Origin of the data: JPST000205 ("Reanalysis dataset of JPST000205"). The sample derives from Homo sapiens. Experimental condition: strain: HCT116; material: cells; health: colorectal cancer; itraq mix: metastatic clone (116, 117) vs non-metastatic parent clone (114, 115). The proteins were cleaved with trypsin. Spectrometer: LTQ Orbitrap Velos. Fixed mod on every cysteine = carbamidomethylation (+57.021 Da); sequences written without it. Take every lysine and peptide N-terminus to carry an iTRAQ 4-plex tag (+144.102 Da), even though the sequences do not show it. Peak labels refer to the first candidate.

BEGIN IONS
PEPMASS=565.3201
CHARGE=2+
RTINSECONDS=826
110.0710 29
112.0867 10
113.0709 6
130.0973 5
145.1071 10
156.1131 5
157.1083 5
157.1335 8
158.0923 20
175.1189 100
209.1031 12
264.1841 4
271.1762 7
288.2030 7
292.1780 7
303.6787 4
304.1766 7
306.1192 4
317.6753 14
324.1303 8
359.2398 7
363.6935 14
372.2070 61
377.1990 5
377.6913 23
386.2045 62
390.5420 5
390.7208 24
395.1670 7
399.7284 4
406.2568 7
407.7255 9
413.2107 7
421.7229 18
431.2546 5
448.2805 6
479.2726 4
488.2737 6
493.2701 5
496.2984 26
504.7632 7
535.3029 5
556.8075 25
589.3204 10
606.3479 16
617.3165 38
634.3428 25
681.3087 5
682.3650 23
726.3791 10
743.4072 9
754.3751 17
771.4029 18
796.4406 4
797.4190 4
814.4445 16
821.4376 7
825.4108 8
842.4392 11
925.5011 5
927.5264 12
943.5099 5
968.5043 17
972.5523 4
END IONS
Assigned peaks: 175.1189 = y1, 386.2045 = b5 2+, 617.3165 = b4-NH3, 110.0710 = imm. H, 496.2984 = y4, 556.8075 = precursor-NH3 2+, 634.3428 = b4, 682.3650 = y6, 377.6913 = b5-NH3 2+, 158.0923 = y1-NH3, 421.7229 = b6 2+, 771.4029 = b5, 754.3751 = b5-NH3, 814.4445 = a6, 606.3479 = a4, 317.6753 = b4 2+, 209.1031 = internal HA, 842.4392 = b6, 112.0867 = imm. R-NH3, 145.1071 = intact tag, 743.4072 = a5, 324.1303 = internal GEH, 825.4108 = b6-NH3, 395.1670 = internal GEHA, 271.1762 = y2-NH3, 359.2398 = y3, 288.2030 = y2, 821.4376 = y7-NH3, 292.1780 = b1, 413.2107 = b6-NH3 2+, 488.2737 = b3-NH3, 448.2805 = b2, 157.1083 = y1-H2O, 377.1990 = b5-H2O 2+, 431.2546 = b2-NH3, 306.1192 = internal GEH-H2O, 264.1841 = a1, 479.2726 = y4-NH3
Shortlist:
  FRGEHALR (99%)
Modified residues: only the fixed ones | Elemental formula: C47[13C]3H80N17[15N]O12 | Theoretical neutral mass: 1128.6274 Da | Bonds covered: 6 of 7 | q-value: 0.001 | From protein: NADH dehydrogenase [ubiquinone] iron-sulfur protein 8, mitochondrial (NDUFS8, O00217) | Organism: Homo sapiens | Order taken from the database: G3-E4